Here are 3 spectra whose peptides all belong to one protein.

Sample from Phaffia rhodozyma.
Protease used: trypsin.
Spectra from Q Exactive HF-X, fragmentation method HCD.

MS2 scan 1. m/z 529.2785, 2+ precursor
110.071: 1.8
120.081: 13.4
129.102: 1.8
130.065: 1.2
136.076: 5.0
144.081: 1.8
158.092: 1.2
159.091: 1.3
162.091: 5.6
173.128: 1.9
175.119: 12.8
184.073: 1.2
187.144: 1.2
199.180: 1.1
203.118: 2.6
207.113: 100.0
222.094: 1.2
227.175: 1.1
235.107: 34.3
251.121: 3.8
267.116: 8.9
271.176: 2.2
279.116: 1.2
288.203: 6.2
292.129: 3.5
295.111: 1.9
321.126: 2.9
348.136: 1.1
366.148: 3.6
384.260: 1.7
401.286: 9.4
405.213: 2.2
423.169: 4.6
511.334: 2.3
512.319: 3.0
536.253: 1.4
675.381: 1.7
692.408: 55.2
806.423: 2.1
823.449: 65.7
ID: SFMYQLLR
Match confidence: almost certain, 99%
Other contenders: none close
Peak identities: 207.113 a2, 823.449 y6, 692.408 y5, 235.107 b2, 120.081 immonium F, 175.119 y1, 401.286 y3, 267.116 int. MY-CO, 288.203 y2, 136.076 immonium Y, 423.169 int. MYQ, 251.121 int. FM-CO, 366.148 b3, 292.129 int. YQ, 512.319 y4-NH3, 511.334 y4-H2O, 271.176 y2-NH3, 405.213 int. YQL, 806.423 y6-NH3, 295.111 int. MY, 384.260 y3-NH3, 675.381 y5-NH3, 536.253 int. MYQL, 158.092 y1-NH3, 279.116 int. FM, 199.180 int. LL-CO, 227.175 int. LL, 348.136 b3-H2O

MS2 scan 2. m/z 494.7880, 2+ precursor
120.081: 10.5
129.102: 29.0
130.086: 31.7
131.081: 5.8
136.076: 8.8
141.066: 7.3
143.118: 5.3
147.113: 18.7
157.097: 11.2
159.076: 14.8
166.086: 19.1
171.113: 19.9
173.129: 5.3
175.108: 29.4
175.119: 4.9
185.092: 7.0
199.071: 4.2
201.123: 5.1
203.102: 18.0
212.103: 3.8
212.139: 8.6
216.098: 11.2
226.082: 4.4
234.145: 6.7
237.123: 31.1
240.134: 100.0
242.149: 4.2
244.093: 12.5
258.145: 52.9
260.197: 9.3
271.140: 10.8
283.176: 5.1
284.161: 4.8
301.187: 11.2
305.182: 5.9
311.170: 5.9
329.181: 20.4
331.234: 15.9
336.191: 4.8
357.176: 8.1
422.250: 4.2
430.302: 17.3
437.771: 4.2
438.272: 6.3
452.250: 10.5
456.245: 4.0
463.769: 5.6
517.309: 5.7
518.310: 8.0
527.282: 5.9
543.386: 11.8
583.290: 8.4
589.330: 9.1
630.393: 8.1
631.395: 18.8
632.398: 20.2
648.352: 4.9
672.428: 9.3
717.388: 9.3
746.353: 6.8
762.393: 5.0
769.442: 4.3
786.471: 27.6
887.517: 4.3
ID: TTNEIVALK
Match confidence: almost certain, 99%
Other contenders: none close
Peak identities: 130.086 y1-NH3, 175.108 a2, 129.102 y1-H2O, 786.471 y7, 147.113 y1, 203.102 b2, 430.302 y4, 331.234 y3, 543.386 y5, 260.197 y2, 672.428 y6, 357.176 int. NEI, 185.092 b2-H2O, 769.442 y7-NH3, 887.517 y8, 456.245 int. NEIV
Likely also present: NEYMFASK/2 at m/z 495.22, with 234.145 y2, 244.093 b2, 305.182 y3, 452.250 y4, 583.290 y5, 746.353 y6

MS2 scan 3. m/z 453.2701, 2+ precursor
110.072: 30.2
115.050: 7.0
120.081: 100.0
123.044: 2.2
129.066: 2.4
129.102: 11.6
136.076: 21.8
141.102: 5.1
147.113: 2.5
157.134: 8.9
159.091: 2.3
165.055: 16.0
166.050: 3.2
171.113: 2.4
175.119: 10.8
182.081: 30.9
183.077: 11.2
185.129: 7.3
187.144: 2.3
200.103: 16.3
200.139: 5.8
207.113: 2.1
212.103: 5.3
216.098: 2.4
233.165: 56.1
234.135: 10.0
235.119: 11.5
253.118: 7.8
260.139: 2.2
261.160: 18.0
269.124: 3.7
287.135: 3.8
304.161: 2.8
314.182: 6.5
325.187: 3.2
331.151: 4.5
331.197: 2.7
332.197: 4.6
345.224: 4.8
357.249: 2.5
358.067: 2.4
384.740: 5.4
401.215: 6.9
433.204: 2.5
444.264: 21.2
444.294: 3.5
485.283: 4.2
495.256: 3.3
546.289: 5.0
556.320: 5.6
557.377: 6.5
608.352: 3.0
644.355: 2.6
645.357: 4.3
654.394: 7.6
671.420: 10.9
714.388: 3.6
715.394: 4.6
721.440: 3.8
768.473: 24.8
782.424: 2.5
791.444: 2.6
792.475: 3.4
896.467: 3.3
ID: HPNIVGLR
Match confidence: almost certain, 99%
Other contenders: none close
Peak identities: 110.072 immonium H, 768.473 y7, 444.264 prec-H2O++, 235.119 b2, 671.420 y6, 175.119 y1, 654.394 y6-NH3, 557.377 y5, 384.740 y7++, 345.224 y3, 331.151 b3-H2O, 714.388 b7-NH3, 444.294 y4, 325.187 int. PNI

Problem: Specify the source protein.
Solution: cyclin-dependent kinase (A0A0F7SU88).

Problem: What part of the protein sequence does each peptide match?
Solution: TTNEIVALK (24-32), HPNIVGLR (58-65), SFMYQLLR (105-112).

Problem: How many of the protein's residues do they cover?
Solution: Residue count: 25 covered of 344 total (7%).